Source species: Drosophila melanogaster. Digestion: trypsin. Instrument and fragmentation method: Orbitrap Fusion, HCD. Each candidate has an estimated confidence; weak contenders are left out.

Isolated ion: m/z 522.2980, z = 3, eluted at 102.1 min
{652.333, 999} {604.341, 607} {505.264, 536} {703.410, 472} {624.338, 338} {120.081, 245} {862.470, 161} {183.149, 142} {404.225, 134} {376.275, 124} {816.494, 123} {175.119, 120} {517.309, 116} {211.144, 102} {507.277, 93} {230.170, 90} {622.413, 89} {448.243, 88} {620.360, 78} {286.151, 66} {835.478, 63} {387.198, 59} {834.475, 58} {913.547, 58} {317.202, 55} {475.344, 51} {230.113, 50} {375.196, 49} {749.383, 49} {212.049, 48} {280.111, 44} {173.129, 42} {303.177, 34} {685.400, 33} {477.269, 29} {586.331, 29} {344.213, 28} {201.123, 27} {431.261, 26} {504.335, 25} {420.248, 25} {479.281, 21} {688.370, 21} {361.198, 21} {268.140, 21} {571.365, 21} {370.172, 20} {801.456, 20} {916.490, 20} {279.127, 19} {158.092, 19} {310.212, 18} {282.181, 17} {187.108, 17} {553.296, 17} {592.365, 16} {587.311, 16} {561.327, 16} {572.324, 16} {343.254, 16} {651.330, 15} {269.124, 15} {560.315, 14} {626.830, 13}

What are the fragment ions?
120.081,F immonium
158.092,y1-NH3
173.129,internal SL-CO
175.119,y1
183.149,internal PL-CO
187.108,internal VS
201.123,internal SL
211.144,internal PL
230.113,internal TQ
230.170,intact tag
286.151,y2-NH3
303.177,y2
310.212,internal PLV
317.202,b1
387.198,y3-NH3
404.225,y3
420.248,a2
448.243,b2
477.269,a3
505.264,b3
517.309,y4
586.331,y5-H2O
587.311,y5-NH3
604.341,y5
624.338,a4
652.333,b4
685.400,y6-H2O
703.410,y6
749.383,b5
816.494,y7
834.475,a6
835.478,a6 iso1
862.470,b6
913.547,y8

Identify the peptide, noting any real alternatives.
(+229.16)-SMGFPLVSLTQR
Certainty: 0.99

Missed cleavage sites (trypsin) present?
No site was missed.